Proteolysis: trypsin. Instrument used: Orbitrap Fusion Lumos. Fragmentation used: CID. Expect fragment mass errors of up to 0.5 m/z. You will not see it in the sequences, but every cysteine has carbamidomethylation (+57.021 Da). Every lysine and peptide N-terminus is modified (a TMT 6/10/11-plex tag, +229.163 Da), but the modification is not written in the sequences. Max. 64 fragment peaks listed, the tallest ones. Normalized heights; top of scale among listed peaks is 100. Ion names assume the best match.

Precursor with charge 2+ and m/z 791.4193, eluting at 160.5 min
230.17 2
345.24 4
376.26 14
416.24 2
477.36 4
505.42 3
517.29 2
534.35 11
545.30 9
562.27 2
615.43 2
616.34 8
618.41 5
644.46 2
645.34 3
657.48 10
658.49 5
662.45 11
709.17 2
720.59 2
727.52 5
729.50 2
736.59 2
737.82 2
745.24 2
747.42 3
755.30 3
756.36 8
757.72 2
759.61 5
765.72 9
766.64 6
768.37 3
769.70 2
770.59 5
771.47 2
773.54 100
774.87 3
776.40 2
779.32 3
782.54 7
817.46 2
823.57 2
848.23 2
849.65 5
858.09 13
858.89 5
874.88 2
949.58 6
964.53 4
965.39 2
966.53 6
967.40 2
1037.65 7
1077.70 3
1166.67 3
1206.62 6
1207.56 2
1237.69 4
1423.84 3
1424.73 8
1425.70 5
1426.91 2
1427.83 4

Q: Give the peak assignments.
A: y1+ +K (376.26) | y2+ +E (505.42) | y5+ +WFQ (966.53) | y6+ +A (1037.65) | y7+ +E (1166.67) | y8+ +A (1237.69) | b1+ +D (345.24) | b2+ +A (416.24) | b3+ +E (545.30) | b4+ +A (616.34) | b8+ (1206.62) | y3-H2O+ (615.43) | a3+ (517.29) | precursor-H2O++ (782.54) | y5+ isotope (967.40) | b8+ isotope (1207.56)

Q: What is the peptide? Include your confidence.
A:
1. DAEAWFQEK (prob. 99%)

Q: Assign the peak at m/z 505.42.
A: The peak at m/z 505.42 is the ion y2+, which here means the last 2 residues (EK), charge 1+.